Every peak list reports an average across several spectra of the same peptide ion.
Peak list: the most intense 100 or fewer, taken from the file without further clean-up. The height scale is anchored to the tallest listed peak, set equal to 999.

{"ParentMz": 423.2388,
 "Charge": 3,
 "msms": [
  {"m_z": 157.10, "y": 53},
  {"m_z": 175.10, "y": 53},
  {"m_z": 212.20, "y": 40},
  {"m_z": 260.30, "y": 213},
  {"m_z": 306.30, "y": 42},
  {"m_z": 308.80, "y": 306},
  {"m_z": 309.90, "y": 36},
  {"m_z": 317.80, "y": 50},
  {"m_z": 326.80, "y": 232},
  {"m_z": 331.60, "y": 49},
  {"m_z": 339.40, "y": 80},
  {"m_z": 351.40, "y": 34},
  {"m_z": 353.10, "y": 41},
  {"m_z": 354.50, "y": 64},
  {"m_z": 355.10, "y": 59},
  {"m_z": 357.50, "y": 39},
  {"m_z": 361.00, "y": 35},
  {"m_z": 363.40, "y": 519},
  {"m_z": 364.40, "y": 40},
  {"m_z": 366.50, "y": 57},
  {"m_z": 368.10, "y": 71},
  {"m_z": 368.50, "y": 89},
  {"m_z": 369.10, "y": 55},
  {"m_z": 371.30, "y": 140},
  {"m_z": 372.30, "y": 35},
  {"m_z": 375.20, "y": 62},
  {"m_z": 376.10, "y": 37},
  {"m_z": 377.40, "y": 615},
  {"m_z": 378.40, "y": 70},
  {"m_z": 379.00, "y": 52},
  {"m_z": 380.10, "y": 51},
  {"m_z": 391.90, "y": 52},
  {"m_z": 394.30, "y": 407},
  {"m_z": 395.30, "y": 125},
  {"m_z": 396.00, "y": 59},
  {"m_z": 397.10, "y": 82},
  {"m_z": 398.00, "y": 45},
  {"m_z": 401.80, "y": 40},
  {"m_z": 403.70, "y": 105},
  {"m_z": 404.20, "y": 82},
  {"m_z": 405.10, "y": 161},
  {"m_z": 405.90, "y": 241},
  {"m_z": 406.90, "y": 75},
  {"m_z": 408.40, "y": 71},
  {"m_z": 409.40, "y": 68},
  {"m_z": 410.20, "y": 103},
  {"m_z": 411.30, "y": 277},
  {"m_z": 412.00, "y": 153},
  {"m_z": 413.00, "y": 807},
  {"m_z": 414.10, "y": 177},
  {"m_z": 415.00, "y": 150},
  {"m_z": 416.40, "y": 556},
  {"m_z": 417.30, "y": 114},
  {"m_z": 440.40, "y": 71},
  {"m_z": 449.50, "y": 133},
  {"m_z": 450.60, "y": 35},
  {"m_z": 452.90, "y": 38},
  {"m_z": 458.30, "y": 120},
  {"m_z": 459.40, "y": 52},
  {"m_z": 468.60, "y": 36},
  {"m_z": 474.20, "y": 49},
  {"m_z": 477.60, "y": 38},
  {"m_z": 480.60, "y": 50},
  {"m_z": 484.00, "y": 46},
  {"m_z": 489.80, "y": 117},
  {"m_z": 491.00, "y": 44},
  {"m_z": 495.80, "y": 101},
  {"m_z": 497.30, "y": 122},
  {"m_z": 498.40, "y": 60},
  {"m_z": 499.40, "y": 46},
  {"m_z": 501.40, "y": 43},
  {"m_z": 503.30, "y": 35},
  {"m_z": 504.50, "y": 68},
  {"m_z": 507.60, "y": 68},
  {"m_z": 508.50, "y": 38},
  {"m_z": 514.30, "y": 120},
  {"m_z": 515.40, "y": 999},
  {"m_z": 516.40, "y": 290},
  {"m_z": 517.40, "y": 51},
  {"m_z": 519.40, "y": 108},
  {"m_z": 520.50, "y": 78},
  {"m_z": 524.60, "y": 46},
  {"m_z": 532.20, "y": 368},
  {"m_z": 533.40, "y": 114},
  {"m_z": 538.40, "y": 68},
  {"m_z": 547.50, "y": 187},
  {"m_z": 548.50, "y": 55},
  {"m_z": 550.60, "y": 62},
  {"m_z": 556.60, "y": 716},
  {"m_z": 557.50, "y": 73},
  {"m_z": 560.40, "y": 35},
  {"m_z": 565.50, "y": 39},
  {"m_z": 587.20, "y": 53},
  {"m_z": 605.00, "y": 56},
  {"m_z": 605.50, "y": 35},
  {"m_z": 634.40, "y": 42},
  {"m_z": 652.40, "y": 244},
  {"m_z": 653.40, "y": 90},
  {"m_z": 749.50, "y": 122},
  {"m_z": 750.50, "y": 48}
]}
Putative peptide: RPPAPPHGSPVR (confidence 99%)
Modified residues: none | Molecular formula: C56H90N20O14 | Theoretical neutral mass: 1266.6945 Da | Share of listed intensity explained: 40% | From protein: Nestin (Nes, P21263) | Position in protein: 161-172 | Organism: Rattus norvegicus
Annotation:
175.10  y1
371.30  y3
458.30  y4
515.40  y5
652.40  y6
326.80  y6^2
749.50  y7
556.60  y11^2
351.40  b3
519.40  b5
260.30  b5^2
308.80  b6^2
377.40  b7^2
405.90  b8^2
449.50  b9^2
497.30  y5-18
368.50  b7-18^2
547.50  b11^2 or y11-18^2
372.30  y3 M+1
516.40  y5 M+1
653.40  y6 M+1
750.50  y7 M+1

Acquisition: Sample origin: Rattus norvegicus. Fragmentation by CID. MS2 resolution: low (0.5 m/z tolerance).